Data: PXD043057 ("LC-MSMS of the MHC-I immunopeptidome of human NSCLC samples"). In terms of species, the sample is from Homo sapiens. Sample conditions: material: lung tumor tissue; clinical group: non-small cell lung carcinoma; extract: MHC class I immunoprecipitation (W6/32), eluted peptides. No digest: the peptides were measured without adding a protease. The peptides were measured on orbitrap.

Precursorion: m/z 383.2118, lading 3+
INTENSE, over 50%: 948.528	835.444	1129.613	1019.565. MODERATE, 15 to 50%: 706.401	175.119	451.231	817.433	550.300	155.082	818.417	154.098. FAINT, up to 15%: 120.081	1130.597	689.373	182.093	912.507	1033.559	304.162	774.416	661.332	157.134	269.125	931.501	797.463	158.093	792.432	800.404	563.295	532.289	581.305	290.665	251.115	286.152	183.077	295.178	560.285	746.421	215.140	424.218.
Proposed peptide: QALERVFER (confident)
Mods: none
Calculated mass: 1146.6146 Da
Ions assigned: 120.081 (imm. F), 158.093 (y1-NH3), 175.119 (y1), 182.093 (b2-H2O), 183.077 (b2-NH3), 286.152 (y2-H2O), 290.665 (b5-H2O²⁺), 295.178 (b3-H2O), 304.162 (y2), 424.218 (b4-H2O), 451.231 (y3), 532.289 (y4-H2O), 550.300 (y4), 581.305 (b5-NH3), 689.373 (y5-NH3), 706.401 (y5), 817.433 (y6-H2O), 818.417 (y6-NH3), 835.444 (y6), 931.501 (y7-NH3), 948.528 (y7), 1019.565 (y8)